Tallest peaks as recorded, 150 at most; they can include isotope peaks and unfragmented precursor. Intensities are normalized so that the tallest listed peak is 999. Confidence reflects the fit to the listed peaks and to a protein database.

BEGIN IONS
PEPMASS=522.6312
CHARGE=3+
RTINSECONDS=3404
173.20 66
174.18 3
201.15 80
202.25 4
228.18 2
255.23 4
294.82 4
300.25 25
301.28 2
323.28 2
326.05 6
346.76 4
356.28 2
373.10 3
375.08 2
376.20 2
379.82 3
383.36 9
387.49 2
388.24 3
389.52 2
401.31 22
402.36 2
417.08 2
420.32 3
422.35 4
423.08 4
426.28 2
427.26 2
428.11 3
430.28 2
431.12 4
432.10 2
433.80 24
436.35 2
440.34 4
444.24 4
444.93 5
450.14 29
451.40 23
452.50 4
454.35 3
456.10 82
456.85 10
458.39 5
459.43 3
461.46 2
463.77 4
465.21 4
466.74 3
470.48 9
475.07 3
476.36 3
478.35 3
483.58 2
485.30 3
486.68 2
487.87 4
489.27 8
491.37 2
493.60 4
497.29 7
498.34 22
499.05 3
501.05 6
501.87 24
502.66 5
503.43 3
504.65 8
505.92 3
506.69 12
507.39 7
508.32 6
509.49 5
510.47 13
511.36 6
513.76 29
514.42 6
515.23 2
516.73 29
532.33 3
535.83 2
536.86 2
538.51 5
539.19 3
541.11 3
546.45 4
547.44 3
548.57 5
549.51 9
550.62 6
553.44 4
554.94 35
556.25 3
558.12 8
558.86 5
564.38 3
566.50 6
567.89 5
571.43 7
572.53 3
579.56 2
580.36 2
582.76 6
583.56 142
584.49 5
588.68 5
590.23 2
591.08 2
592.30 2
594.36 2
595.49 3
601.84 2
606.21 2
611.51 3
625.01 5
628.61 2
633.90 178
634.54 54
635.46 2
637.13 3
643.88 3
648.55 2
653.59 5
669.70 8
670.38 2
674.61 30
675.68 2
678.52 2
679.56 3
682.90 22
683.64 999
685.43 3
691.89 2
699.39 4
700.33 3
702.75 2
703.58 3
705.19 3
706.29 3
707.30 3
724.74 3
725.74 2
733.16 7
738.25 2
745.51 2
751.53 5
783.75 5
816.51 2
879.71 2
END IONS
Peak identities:
m/z 683.64: y9²⁺
m/z 633.90: y8²⁺
m/z 583.56: y7²⁺
m/z 456.10: y9³⁺
m/z 201.15: b2
m/z 173.20: a2
m/z 554.94: y6²⁺
m/z 674.61: y9-H2O²⁺
m/z 516.73: prec-H2O³⁺
m/z 300.25: b3
m/z 433.80: y4²⁺
m/z 451.40: y1
m/z 498.34: y5²⁺
m/z 401.31: b4
m/z 452.50: y1 M+1
m/z 402.36: b4 M+1
Top hit: TVVTGIEMFHK(tmtpro), probability 0.99
Modifications: a TMTpro tag on K11
Elemental formula: C65[13C]7H117N15[15N]2O19S
Share of listed intensity explained: 73%
Taxon: Homo sapiens

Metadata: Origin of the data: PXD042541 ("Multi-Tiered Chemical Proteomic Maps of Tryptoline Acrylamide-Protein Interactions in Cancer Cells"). Sample origin: Homo sapiens. Sample conditions: strain: Ramos; material: cells. Enzymatic digestion was performed using trypsin. Frag. method: CID. The fragment scans are low resolution (about ±0.5 m/z).